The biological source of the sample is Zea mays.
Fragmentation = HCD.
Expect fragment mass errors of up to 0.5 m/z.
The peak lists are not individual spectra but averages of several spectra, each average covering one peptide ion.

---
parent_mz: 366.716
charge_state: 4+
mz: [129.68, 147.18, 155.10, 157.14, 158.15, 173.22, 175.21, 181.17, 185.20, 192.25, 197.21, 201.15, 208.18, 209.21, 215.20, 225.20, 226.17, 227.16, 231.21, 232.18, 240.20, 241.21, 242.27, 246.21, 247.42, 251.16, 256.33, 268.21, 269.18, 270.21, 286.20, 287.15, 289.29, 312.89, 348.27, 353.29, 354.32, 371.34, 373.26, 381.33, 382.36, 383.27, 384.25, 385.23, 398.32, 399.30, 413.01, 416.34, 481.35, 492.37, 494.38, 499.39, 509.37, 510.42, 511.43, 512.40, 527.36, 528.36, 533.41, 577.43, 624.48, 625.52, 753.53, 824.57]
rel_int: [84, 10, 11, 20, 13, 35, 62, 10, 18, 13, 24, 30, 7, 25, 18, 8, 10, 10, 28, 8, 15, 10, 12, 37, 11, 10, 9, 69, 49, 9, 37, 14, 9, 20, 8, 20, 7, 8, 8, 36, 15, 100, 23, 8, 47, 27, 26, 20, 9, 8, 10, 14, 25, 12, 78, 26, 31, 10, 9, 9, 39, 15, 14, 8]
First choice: ERLQLAEIKHAR (99%)
Modifications: none
Chemical formula: C63H110N22O18
Monoisotopic mass: 1462.8368 Da
Matched intensity: 50%
Order not shown by the fragments: E1-R2
Matched peaks: 157.14 -> y1-H2O, 175.21 -> y1, 246.21 -> y2, 256.33 -> y4++, 268.21 -> b2-H2O, 286.20 -> b2, 371.34 -> a3, 381.33 -> b3-H2O, 383.27 -> y3, 384.25 -> y3 iso1, 413.01 -> y7++, 494.38 -> y4-NH3, 499.39 -> a4, 509.37 -> b4-H2O, 511.43 -> y4, 512.40 -> y4 iso1, 527.36 -> b4, 528.36 -> b4 iso1, 533.41 -> y9++, 624.48 -> y5, 625.52 -> y5 iso1, 753.53 -> y6, 824.57 -> y7